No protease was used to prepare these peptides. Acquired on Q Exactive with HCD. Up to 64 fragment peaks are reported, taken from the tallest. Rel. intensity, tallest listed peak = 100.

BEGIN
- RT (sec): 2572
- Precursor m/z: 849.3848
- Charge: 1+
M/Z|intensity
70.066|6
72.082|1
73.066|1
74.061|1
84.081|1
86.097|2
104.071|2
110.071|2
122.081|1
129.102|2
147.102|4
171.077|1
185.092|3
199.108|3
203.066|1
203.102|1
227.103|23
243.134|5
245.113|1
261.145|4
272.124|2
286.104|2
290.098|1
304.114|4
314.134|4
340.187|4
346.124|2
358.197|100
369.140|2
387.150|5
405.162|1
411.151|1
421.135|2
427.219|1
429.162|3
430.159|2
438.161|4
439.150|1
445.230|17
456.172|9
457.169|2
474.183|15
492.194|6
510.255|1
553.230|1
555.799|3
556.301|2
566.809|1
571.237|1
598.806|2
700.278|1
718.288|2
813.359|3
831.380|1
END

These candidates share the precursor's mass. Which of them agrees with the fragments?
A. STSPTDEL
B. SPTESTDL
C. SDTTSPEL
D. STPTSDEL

It is C, SDTTSPEL. Matched fragment ions of the b and y series: 2 for A, 2 for B, 8 for C and 2 for D.

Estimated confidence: secure
Interpreted peaks: imm P at 70.066 | imm T at 74.061 | imm L/I at 86.097 | internal SP at 185.092 | internal PE-28 at 199.108 | b2 at 203.066 | internal TT at 203.102 | internal PE at 227.103 | y2-18 at 243.134 | y2 at 261.145 | b3 at 304.114 | internal SPE at 314.134 | y3-18 at 340.187 | y3 at 358.197 | b4-18 at 387.150 | b4 at 405.162 | y4-18 at 427.219 | y4 at 445.230 | b5-18 at 474.183 | b5 at 492.194 | b6-18 at 571.237 | b7-18 at 700.278 | b7 at 718.288 | precursor-18 at 831.380